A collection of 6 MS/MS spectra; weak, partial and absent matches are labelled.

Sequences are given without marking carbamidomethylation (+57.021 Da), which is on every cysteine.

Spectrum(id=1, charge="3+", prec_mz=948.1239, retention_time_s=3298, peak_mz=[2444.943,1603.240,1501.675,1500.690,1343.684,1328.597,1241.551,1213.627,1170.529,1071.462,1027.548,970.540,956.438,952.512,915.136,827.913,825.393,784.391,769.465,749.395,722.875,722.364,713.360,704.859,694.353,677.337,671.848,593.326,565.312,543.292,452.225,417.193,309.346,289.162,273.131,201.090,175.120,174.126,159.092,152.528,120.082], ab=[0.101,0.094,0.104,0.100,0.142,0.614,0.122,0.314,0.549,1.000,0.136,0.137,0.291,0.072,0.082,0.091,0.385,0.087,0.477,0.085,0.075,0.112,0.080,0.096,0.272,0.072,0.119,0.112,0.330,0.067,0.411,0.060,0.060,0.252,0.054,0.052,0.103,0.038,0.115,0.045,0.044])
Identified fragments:
ion	m/z
immonium W	159.092
y1+	175.120
y2+	289.162
y3+	452.225
b4+	543.292
y4+	565.312
b11++	671.848
y5-NH3+	677.337
y5+	694.353
b12-H2O++	713.360
b12++	722.364
b6+	769.465
y6+	825.393
b15-H2O++	827.913
b8-H2O+	952.512
y7+	956.438
b8+	970.540
b9+	1027.548
y8+	1071.462
y9+	1170.529
b10+	1213.627
y10+	1241.551
y11+	1328.597
y13+	1500.690
Shortlist: {"Q(deam)KERLLSNGWETASAVDMMELYNR": "leaning", "QKERLLSN(deam)GWETASAVDMMELYNR": "doubtful"}

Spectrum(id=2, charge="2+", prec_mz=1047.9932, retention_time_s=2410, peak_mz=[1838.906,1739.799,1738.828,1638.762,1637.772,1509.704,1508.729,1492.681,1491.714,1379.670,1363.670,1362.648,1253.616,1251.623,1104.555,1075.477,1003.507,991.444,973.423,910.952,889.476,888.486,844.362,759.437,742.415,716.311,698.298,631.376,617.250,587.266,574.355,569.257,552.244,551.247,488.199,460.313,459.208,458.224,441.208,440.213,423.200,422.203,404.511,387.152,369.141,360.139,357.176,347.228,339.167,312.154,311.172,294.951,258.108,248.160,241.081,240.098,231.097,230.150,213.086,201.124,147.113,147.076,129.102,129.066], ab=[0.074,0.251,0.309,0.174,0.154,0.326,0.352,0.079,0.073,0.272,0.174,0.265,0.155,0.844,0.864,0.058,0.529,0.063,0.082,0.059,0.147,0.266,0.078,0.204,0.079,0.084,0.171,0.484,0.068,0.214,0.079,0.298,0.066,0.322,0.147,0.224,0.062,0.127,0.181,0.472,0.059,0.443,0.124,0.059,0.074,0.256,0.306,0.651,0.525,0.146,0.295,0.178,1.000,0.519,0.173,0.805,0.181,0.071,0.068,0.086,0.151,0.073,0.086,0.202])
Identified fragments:
ion	m/z
y1-H2O+	129.102
y1+	147.113
internal VT	201.124
internal TE-H2O	213.086
y2-H2O+	230.150
internal TE	231.097
b2-H2O+	240.098
b2-NH3+	241.081
y2+	248.160
b2+	258.108
b3-H2O+	339.167
y3+	347.228
b3+	357.176
internal TEE	360.139
internal EEQ-H2O	369.141
internal EEQ	387.152
b4-H2O+	440.213
b4+	458.224
internal VTEE	459.208
y4+	460.313
internal TEEQ	488.199
b5-H2O+	569.257
y5+	574.355
b5+	587.266
y6+	631.376
b6-H2O+	698.298
b6+	716.311
y7-NH3+	742.415
y7+	759.437
b7+	844.362
y8+	888.486
b8-H2O+	973.423
b8+	991.444
y9+	1003.507
y10+	1104.555
y11+	1251.623
y12-NH3+	1362.648
y12+	1379.670
y13+	1508.729
y14+	1637.772
y14+ iso1	1638.762
y15+	1738.828
Shortlist: {"EQVTEEQFTDEQGNIVTK": "confident"}
Matched intensity: 77%

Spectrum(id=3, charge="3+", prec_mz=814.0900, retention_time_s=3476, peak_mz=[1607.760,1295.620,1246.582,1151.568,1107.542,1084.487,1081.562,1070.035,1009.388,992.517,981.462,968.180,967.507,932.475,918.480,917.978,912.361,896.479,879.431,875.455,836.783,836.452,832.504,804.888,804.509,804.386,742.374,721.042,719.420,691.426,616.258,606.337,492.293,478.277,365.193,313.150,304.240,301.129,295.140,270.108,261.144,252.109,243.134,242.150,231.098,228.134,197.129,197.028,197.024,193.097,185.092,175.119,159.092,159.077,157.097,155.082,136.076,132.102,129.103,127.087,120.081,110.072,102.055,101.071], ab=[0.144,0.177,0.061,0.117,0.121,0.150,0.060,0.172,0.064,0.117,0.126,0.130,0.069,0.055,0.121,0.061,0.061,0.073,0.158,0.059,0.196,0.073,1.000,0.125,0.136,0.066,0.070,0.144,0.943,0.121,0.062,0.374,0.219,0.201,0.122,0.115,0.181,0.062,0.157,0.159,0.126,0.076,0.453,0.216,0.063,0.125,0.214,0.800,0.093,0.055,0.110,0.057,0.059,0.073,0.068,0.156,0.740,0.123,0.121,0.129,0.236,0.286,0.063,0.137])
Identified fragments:
ion	m/z
a2+	101.071
immonium E	102.055
immonium H	110.072
internal VG-CO	129.103
y1+	132.102
internal VG	157.097
internal GT	159.077
internal PS	185.092
internal NI	228.134
internal TE	231.098
b3+	242.150
y2-H2O+	243.134
internal HN	252.109
y2+	261.144
internal PSQ-H2O	295.140
internal PSQ	313.150
internal LHN	365.193
internal LLHN	478.277
b5+	492.293
b6+	606.337
internal PSQSTD	616.258
a7+	691.426
b7+	719.420
y7+	742.374
y15++	804.386
a8+	804.509
y15++ iso1	804.888
b8+	832.504
y8+	879.431
b17++	917.978
b17++ iso1	918.480
y9+	992.517
b21-NH3++	1081.562
y10+	1107.542
y12+	1295.620
y15+	1607.760
Shortlist: {"AGLLHNILPSQSTDLHHSVGTEL as its M+1 isotope": "leaning", "AGLLHNILPSQ(deam)STDLHHSVGTEL": "doubtful"}

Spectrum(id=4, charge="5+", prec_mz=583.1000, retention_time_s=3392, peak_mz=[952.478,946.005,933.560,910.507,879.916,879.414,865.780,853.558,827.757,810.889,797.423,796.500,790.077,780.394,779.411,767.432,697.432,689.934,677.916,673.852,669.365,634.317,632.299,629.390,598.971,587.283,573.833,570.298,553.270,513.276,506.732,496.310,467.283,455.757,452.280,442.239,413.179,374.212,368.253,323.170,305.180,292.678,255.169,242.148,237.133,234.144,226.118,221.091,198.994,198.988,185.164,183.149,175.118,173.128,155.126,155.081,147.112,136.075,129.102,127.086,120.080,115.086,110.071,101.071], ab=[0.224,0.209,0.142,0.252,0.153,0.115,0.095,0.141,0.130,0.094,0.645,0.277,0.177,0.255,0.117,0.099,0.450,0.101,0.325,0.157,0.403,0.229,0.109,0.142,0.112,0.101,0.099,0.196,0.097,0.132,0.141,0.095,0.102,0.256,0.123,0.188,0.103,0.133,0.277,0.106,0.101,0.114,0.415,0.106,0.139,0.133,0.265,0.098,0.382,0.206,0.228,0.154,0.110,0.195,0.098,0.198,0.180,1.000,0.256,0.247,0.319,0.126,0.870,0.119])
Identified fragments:
ion	m/z
immonium Q	101.071
immonium H	110.071
immonium Y	136.075
y1+	175.118
b2+	221.091
y5++	292.678
internal PPQ	323.170
y3+	374.212
y8++	467.283
y6+	697.432
y20+++	790.077
y7+	796.500
y8+	933.560
y16++	946.005
Shortlist: {"YGPPQPWGHPDVHIMQHHVLPIQAR as its M+1 isotope": "fairly confident"}
Matched intensity: 29%

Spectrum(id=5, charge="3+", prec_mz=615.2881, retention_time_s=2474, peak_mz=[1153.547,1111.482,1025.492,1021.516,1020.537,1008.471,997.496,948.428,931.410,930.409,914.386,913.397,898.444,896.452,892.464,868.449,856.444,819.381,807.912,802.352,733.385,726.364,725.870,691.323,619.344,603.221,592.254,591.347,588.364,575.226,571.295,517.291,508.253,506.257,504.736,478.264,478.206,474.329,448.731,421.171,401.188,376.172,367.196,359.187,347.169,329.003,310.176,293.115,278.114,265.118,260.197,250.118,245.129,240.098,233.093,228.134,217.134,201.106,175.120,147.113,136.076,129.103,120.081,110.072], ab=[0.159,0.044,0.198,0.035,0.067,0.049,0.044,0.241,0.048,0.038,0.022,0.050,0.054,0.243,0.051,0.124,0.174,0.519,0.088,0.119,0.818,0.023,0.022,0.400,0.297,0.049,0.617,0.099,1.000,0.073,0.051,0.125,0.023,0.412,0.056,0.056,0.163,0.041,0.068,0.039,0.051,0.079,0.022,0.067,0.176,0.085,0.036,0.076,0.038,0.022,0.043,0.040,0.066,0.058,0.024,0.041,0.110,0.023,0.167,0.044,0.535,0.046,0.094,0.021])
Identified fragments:
ion	m/z
immonium F	120.081
immonium Y	136.076
y1+	175.120
internal IN	228.134
internal NY-CO	250.118
internal YE-CO	265.118
internal NY	278.114
internal YE	293.115
b5++	310.176
y3+	347.169
b3+	359.187
b6++	367.196
y7-H2O++	401.188
internal YEQ	421.171
b7++	448.731
y4+	478.206
a4+	478.264
b8-NH3++	504.736
b4+	506.257
y5-NH3+	575.226
a5+	591.347
y5+	592.254
b5+	619.344
y6+	691.323
b6+	733.385
y7-NH3+	802.352
y7+	819.381
a7+	868.449
b7+	896.452
y8-H2O+	930.409
y8-NH3+	931.410
y8+	948.428
a8+	997.496
b8-NH3+	1008.471
b8+	1025.492
y9+	1111.482
b9+	1153.547
Shortlist: {"RAMFINYEQVNMGDR": "confident"}
Matched intensity: 72%

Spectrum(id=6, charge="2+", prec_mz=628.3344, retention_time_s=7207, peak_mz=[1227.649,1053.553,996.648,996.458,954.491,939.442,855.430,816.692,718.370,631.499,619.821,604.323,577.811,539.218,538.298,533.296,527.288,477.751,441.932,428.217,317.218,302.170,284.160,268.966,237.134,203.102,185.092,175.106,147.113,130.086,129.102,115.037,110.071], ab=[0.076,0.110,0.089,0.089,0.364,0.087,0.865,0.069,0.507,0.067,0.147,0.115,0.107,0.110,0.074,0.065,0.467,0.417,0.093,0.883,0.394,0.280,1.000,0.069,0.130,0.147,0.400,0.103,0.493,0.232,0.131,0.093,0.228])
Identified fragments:
ion	m/z
immonium H	110.071
y1-H2O+	129.102
y1-NH3+	130.086
y1+	147.113
a2+	175.106
b2-H2O+	185.092
b2+	203.102
internal VH	237.134
b3-H2O+	284.160
b3+	302.170
y3+	317.218
y8++	428.217
y9++	477.751
y10++	527.288
y5+	533.296
b5+	538.298
y11++	577.811
y6+	604.323
p-NH3++	619.821
y7+	718.370
y8+	855.430
b9+	939.442
y9+	954.491
b10+	996.458
y10+	1053.553
Shortlist: {"TTVVHNATDGIK": "confident"}
Matched intensity: 92%

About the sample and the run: Species of origin: Homo sapiens. How were the ions fragmented? By HCD.